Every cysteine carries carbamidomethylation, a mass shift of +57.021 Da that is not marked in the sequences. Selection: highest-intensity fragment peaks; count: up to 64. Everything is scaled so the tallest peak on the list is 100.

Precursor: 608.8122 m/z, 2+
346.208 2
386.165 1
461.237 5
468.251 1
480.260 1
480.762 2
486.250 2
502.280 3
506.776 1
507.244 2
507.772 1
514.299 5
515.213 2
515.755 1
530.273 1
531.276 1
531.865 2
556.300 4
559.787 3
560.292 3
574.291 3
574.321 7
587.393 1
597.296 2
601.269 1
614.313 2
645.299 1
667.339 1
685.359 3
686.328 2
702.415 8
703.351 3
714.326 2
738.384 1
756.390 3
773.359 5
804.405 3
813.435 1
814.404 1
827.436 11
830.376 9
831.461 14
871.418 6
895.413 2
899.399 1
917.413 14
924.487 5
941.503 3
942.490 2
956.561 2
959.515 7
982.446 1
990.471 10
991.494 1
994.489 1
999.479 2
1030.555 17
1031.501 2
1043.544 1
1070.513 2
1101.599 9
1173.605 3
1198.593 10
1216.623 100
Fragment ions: [(346.208, "y3"), (461.237, "y4"), (574.321, "y5"), (702.415, "y6"), (831.461, "y7"), (959.515, "y8"), (480.260, "y8++"), (1030.555, "y9"), (1101.599, "y10"), (386.165, "b4"), (515.213, "b5"), (756.390, "b7"), (871.418, "b8"), (999.479, "b9"), (1070.513, "b10"), (941.503, "y8-H2O"), (942.490, "y8-NH3"), (506.776, "y9-H2O++"), (738.384, "b7-H2O"), (982.446, "b9-NH3"), (1216.623, "precursor")]
Proposed peptide: DAAQEKLDQAK
Confidence: secure, 99%
Mods: none | Monoisotopic mass: 1215.6095 Da | Error: +0.3 ppm | Explained intensity: 59% | Bond coverage: 10 of 10 | Precursor neutral mass: 1215.610 Da | Order taken from the database: none

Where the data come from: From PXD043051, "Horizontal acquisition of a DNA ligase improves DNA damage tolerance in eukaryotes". Source species: Adineta vaga. Recorded for this sample: material: whole animal soluble protein extract. The protease used was trypsin. Acquisition instrument: timsTOF Pro.